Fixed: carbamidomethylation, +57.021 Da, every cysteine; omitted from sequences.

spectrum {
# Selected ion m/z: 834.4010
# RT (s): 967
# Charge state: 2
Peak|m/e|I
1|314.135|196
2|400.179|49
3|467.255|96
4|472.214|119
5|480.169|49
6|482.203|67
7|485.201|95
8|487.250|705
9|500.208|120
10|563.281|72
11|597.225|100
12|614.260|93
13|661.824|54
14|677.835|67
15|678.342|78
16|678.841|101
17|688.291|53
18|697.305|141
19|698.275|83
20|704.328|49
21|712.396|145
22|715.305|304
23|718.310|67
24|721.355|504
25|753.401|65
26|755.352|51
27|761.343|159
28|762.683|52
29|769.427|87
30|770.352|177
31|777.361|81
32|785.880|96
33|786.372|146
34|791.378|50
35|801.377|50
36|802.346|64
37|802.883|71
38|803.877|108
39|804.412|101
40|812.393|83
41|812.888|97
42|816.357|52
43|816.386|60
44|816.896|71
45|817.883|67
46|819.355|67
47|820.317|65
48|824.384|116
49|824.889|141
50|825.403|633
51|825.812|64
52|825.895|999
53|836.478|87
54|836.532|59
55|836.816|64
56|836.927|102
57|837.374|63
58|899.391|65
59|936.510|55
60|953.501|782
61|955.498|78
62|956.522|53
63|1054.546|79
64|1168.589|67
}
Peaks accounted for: 487.250 = y4, 712.396 = y6 +PK, 769.427 = y7 +G, 953.501 = y9 +PS, 1054.546 = y10 +T, 1168.589 = y11 +N, 677.835 = y12++ +W, 721.355 = y13++ +S, 785.880 = y14++ +E, 314.135 = b3 +PES, 500.208 = b4 +W, 614.260 = b5 +N, 715.305 = b6 +T, 899.391 = b8 +PS, 704.328 = b13++, 761.343 = b14++ +N, 777.361 = y14-NH3++, 482.203 = b4-H2O, 597.225 = b5-NH3, 697.305 = b6-H2O, 698.275 = b6-NH3, 472.214 = a4, 825.403 = p-H2O++, 825.895 = p-NH3++, 400.179 = internal NTPS, 678.342 = y12++ isotope, 678.841 = y12++ 2nd isotope
Assignment: PESWNTPSGPKPENK
Assignment confidence: 0.99
PTMs: none | Formula: C73H110N20O25 | Monoisotopic mass: 1666.7951 Da | Precursor mass error: -4.6 ppm | Backbone bonds with an ion: 11 of 14 | Observed mass: 1666.787 Da | Order taken from the database: P7-S8, P10-K11, P12-E13

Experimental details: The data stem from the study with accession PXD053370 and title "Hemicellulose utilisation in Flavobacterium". Organism: Flavobacterium sp. F52. Conditions of this sample: strain: DSM2064 (UW101); material: whole cells; medium: minimal A medium with glucose. enzyme=trypsin. Measurements were performed with Orbitrap Fusion as the instrument.